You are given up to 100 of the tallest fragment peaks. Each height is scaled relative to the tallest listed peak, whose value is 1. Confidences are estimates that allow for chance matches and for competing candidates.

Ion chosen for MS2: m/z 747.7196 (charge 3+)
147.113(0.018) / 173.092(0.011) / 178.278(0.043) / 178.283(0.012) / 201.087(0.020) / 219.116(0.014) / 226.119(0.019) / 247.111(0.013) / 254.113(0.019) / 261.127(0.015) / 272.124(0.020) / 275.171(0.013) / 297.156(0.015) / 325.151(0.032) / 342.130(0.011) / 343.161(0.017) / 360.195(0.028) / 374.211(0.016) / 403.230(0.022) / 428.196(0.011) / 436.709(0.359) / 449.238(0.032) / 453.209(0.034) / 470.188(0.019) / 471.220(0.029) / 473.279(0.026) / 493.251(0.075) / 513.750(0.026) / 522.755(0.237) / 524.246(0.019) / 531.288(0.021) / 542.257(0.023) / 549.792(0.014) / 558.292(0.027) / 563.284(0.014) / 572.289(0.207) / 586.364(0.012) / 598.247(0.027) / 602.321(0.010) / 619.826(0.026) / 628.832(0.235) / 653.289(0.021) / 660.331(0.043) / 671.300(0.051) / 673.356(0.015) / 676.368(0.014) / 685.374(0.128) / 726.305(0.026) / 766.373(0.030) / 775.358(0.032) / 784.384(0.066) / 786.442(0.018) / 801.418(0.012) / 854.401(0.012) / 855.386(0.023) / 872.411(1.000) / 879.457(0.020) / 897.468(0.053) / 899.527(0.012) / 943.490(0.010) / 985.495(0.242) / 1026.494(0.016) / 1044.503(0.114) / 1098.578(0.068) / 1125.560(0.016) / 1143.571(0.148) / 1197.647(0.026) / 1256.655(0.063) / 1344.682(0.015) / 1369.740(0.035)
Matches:
* EAAAQAEIIM[+15.9949]VLLPDEQQQK	very strong, 99%
Mods: oxidation on M10 | Molecular formula: C96H161N25O34S | Calculated monoisotopic mass: 2240.1358 Da | Mass error: +0.5 ppm | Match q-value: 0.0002 | Protein match: Ketol-acid reductoisomerase (NADP(+)) (ilvC, P37253) | Protein positions: 68-87 | Protein's organism: Bacillus subtilis | Precursor neutral mass: 2240.137 Da
Peak labels: {"147.11": "y1", "173.09": "a2", "201.09": "b2", "219.12": "int(M[+15.9949]V-CO)", "247.11": "int(M[+15.9949]V)", "254.11": "b3-H2O", "261.13": "int(IM[+15.9949])", "272.12": "b3", "275.17": "y2", "325.15": "b4-H2O", "342.13": "int(PDE)", "343.16": "b4", "360.20": "int(IM[+15.9949]V)", "374.21": "int(IIM[+15.9949])", "403.23": "y3", "428.20": "y7-NH3(2+)", "436.71": "y7(2+)", "453.21": "b5-H2O", "470.19": "int(PDEQ)", "471.22": "b5", "473.28": "int(IIM[+15.9949]V)", "493.25": "y8(2+)", "524.25": "b6-H2O", "531.29": "y4", "542.26": "b6", "549.79": "y9(2+)", "598.25": "int(PDEQQ)", "653.29": "b7-H2O", "660.33": "y5", "671.30": "b7", "726.31": "int(PDEQQQ)", "766.37": "b8-H2O", "775.36": "y6", "784.38": "b8", "854.40": "y7-H2O", "855.39": "y7-NH3", "872.41": "y7", "879.46": "b9-H2O", "897.47": "b9", "985.50": "y8", "1026.49": "b10-H2O", "1044.50": "b10", "1098.58": "y9", "1125.56": "b11-H2O", "1143.57": "b11", "1197.65": "y10", "1256.66": "b12", "1344.68": "y11", "1369.74": "b13"}

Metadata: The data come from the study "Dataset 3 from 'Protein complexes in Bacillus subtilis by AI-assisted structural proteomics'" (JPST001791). The sample analysed here came from Bacillus subtilis subsp. subtilis str. 168. Conditions of this sample: strain: 168; material: cells, soluble proteome; treatment: in-cell crosslinking with DSSO; extract: crosslinked peptides enriched by cation exchange and size exclusion chromatography. Digest: trypsin. Instrument = Orbitrap Fusion Lumos.